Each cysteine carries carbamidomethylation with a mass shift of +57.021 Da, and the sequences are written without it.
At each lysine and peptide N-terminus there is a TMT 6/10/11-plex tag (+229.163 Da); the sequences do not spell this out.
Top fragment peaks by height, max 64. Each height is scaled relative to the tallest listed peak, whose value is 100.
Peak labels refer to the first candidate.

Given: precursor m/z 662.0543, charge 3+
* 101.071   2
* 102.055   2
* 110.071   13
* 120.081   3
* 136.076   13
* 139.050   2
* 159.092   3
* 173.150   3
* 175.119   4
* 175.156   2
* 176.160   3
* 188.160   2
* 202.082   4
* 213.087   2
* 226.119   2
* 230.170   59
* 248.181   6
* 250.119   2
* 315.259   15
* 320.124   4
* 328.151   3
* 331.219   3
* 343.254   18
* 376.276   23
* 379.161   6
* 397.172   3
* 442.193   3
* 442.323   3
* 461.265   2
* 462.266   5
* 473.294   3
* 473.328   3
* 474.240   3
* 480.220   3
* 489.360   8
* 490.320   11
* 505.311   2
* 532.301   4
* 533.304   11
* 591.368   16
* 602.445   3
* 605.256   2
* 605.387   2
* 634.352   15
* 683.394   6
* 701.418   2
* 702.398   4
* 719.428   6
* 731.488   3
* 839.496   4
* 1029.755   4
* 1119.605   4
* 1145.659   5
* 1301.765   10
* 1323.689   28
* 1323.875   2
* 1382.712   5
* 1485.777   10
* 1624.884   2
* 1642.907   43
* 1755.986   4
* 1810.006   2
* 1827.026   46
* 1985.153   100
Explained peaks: 101.071 imm Q, 102.055 imm E, 230.170 cleaved tag, 315.259 a1, 343.254 b1, 376.276 y1, 489.360 y2, 602.445 y3, 683.394 b4, 731.488 y4, 839.496 b5, 1145.659 y8, 1301.765 y9, 1382.712 b10, 1624.884 y12-NH3
Sequence: IPQDRPTSEELLK
P(correct): 0.99
Mods: only the fixed ones | Chemical formula: C82[13C]8H152N20[15N]2O27 | Calculated mass: 1983.1406 Da | Explained intensity: 28% | Cleavages seen: 7 of 12 | From protein: Serine/threonine-protein kinase TAO1 (TAOK1, Q7L7X3) | Species: Homo sapiens

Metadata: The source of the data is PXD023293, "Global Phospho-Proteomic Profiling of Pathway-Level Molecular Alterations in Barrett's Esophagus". The sample analysed here came from Homo sapiens. For digestion, trypsin was used. MS/MS acquired on Q Exactive HF-X. The software merged each recognised isotope cluster into one peak at charge 1.